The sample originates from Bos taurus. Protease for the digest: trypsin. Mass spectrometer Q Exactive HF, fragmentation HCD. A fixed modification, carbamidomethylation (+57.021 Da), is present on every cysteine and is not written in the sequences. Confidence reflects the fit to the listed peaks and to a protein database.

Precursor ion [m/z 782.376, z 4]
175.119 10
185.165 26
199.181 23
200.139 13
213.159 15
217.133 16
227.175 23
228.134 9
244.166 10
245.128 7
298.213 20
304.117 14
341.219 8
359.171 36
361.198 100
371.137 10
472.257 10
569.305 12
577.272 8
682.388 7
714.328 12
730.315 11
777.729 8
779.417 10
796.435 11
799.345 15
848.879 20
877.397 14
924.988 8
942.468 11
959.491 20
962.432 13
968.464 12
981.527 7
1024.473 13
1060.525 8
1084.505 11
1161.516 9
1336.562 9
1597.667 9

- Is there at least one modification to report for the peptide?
  Modifications to report: none.

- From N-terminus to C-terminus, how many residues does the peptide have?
  25 residues in total.

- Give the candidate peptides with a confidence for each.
  VIQNNLNYPFNIVSYADHFYHTDWR 99%

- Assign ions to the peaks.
  175.119: y1, 361.198: y2, 577.272: y4, 714.328: y5, 877.397: y6, 1024.473: y7, 1161.516: y8, 1597.667: y12, 799.345: y12++, 848.879: y13++, 962.432: y15++, 1084.505: y17++, 213.159: b2, 341.219: b3, 569.305: b5, 682.388: b6, 796.435: b7, 959.491: b8, 942.468: b8-NH3, 185.165: a2, 200.139: internal NL-CO, 217.133: internal PF-CO, 228.134: internal NL, 245.128: internal PF, 359.171: internal PFN, 472.257: internal PFNI

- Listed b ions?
  b2, b3, b5, b6, b7 and b8.

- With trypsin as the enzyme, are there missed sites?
  No missed cleavages.